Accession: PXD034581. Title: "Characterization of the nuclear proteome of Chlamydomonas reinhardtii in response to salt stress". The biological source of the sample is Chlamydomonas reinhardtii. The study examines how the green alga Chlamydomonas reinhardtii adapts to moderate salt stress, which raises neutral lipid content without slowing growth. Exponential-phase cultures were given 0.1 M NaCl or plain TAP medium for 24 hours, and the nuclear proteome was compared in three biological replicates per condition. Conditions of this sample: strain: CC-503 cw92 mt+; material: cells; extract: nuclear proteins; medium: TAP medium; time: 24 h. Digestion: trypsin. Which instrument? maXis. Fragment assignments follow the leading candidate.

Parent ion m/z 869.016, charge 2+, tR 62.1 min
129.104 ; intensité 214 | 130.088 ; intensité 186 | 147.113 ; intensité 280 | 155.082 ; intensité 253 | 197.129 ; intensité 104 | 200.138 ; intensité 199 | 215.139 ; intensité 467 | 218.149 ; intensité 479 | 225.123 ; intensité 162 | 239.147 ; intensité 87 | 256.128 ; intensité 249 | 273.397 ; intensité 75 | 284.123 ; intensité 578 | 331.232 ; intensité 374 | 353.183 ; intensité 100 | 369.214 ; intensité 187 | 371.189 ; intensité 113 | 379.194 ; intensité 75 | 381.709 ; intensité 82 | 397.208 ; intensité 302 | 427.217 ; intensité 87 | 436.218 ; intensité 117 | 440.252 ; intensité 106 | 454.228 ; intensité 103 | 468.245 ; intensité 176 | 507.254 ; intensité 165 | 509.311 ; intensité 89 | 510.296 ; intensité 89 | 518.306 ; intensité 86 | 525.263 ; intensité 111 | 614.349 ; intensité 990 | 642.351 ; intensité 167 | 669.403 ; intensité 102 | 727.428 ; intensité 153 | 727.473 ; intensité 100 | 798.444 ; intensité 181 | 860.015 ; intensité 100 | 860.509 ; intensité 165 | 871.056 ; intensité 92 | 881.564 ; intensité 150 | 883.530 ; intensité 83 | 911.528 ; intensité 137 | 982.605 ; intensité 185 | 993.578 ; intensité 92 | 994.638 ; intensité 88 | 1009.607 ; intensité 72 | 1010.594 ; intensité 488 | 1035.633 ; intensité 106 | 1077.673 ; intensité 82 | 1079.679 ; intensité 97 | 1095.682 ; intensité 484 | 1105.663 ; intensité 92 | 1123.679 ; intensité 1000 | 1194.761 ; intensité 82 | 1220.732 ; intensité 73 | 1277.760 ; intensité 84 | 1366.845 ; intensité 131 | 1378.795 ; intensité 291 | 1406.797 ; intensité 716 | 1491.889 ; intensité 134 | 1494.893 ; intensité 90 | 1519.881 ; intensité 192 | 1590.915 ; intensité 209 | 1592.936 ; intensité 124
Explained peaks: [(1123.679, "b(10)"), (614.349, "y(6)"), (1406.797, "b(13)"), (284.123, "PGE internal"), (1010.594, "b(9)"), (1095.682, "y(10)"), (218.149, "y(2)"), (215.139, "a(2)"), (331.232, "y(3)"), (397.208, "LPGE internal"), (1378.795, "a(13)"), (147.113, "y(1)"), (155.082, "PG internal"), (1590.915, "b(15)"), (200.138, "y(2)-H2O"), (1519.881, "b(14)"), (130.088, "y(1)-NH3"), (982.605, "a(9)"), (798.444, "b(7)"), (468.245, "PGELA internal"), (642.351, "b(6)"), (860.509, "parent-NH3++"), (225.123, "b(2)-H2O"), (727.428, "y(7)"), (911.528, "b(8)"), (1491.889, "a(14)"), (1366.845, "y(13)"), (371.189, "b(3)"), (525.263, "b(5)-H2O"), (454.228, "b(4)-H2O"), (353.183, "b(3)-H2O"), (860.015, "parent-H2O++"), (993.578, "b(9)-NH3"), (1105.663, "b(10)-H2O"), (1494.893, "y(14)"), (1277.760, "b(12)"), (883.530, "a(8)"), (1077.673, "y(10)-H2O"), (1194.761, "y(11)"), (1220.732, "b(11)")]
Putative peptide: EIQTAVRLVLPGELAK
Conf.: high
Chemical formula: C78H137N21O23 | Explained intensity: 79% | Order not fixed by the main ion series: E1-I2, T4-A5